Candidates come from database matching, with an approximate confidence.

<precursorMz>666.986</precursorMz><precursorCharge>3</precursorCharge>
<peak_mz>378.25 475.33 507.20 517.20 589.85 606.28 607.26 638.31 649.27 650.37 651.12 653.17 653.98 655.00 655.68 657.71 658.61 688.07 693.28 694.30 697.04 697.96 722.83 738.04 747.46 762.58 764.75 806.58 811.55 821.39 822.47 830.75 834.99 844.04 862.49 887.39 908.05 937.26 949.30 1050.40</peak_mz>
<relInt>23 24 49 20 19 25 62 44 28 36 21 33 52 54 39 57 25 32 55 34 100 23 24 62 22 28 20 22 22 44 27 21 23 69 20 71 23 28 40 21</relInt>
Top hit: ALQYMSDQIQQSVESSGK (0.99)
Mods: none; Calculated mass: 1997.9364 Da; Backbone bonds with an ion: 12 of 17; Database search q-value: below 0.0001; Neutral mass: 1997.936 Da; Residues whose order the peaks leave open: A1-L2, D7-Q8, S15-K18
What each peak is: 378.25 -> y4 | 475.33 -> y9++ | 507.20 -> y5 | 589.85 -> b10++ | 606.28 -> y6 | 607.26 -> b5 | 653.17 -> y12++ | 653.98 -> b11++ | 693.28 -> y7 | 697.04 -> y13++ | 738.04 -> b13-H2O++ | 762.58 -> y14++ | 811.55 -> b14++ | 821.39 -> y8 | 822.47 -> y8 isotope | 834.99 -> y15-H2O++ | 844.04 -> y15++ | 908.05 -> y16++ | 937.26 -> b8 | 949.30 -> y9 | 1050.40 -> b9

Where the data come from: Sample origin: Magallana gigas. Experimental condition: material: gill mitochondria; extract: phosphoprotein-enriched mitochondrial proteins. Peptides were produced with trypsin as the protease. The fragments were produced by CID. Expect fragment mass errors of up to 0.5 m/z.